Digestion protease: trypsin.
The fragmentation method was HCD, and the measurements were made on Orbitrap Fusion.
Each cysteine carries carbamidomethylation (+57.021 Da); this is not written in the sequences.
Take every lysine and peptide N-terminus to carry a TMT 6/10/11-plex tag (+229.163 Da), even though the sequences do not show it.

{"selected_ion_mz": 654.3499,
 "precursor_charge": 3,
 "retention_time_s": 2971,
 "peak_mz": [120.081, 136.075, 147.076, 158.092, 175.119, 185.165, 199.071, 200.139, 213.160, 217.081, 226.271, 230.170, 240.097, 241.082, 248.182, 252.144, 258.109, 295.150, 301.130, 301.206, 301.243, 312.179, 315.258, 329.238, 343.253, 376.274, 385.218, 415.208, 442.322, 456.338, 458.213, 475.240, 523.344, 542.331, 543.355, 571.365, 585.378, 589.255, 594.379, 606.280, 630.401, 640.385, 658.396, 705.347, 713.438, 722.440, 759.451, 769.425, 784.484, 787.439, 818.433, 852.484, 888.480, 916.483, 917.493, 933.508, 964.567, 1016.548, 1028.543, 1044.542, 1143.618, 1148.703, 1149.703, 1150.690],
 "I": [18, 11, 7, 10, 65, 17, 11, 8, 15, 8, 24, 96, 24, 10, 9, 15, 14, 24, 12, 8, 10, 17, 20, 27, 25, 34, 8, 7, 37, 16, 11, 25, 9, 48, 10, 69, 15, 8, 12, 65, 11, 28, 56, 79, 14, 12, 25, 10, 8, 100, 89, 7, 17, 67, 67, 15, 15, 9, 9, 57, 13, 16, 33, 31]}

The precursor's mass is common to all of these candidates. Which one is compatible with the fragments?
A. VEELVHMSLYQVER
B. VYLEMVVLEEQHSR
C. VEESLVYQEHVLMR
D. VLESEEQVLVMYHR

D, which is VLESEEQVLVMYHR.

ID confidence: 99%
Marked peaks:
787.439: b5
230.170: tag ion
818.433: y6
705.347: y5
571.365: b3
917.493: y7
916.483: b6
606.280: y4
175.119: y1
1044.542: b7
658.396: b4
442.322: b2
640.385: b4-H2O
329.238: b1
475.240: y3
295.150: y2-NH3
240.097: int(EQ-H2O)
312.179: y2
888.480: a6
185.165: int(VL-CO)
213.160: int(VL)
258.109: int(EQ)
1143.618: b8
301.130: int(YH)
199.071: int(ES-H2O)
458.213: y3-NH3
136.075: imm Y
630.401: a4
301.243: a1
769.425: b5-H2O
158.092: y1-NH3
1016.548: a7
1028.543: y8-NH3
589.255: y4-NH3
217.081: int(ES)